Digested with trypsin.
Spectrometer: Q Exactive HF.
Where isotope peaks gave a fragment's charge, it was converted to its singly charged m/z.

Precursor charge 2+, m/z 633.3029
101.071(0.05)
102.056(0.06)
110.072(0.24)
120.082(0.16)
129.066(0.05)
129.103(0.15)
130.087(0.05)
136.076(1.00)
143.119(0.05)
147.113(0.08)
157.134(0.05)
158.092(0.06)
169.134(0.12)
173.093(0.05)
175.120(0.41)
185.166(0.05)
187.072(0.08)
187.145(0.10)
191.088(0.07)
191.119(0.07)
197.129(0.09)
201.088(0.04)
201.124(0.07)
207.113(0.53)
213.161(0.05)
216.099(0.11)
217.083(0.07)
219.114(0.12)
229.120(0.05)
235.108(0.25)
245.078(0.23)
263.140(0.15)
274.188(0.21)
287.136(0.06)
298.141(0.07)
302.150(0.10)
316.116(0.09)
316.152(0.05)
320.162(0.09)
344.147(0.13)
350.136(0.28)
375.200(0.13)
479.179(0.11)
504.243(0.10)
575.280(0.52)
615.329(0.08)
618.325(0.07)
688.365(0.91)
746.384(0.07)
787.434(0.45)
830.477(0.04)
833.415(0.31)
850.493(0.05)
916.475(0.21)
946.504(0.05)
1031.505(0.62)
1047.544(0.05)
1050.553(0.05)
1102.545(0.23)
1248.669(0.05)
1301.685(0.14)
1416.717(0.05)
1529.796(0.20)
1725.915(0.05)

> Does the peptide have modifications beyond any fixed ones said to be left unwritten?
No, nothing to report.

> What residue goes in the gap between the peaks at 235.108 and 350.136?
The distance between the peaks is 115.028, which fits the residue mass of aspartate (D), 115.027.

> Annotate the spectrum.
imm Y: 136.08
y6: 688.37
y9: 1031.51
a2: 207.11
y5: 575.28
y7: 787.43
y1: 175.12
b3: 350.14
b2: 235.11
internal-DE: 245.08
y10: 1102.55
y8: 916.48
y3: 375.20
internal-DEV: 344.15
b4: 479.18
y4: 504.24
internal-ADE: 316.12
internal-AD: 187.07
internal-DE-CO: 217.08
internal-EV-CO: 201.12
y2-NH3: 287.14
imm E: 102.06
y1-NH3: 158.09
internal-VI-CO: 185.17
internal-AE-CO: 173.09
internal-EV: 229.12
internal-VI: 213.16
internal-AE: 201.09

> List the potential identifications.
1. YADEVIAEAER	very strong

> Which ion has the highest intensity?
m/z 136.076 corresponds to imm Y, i.e. the immonium ion of tyrosine.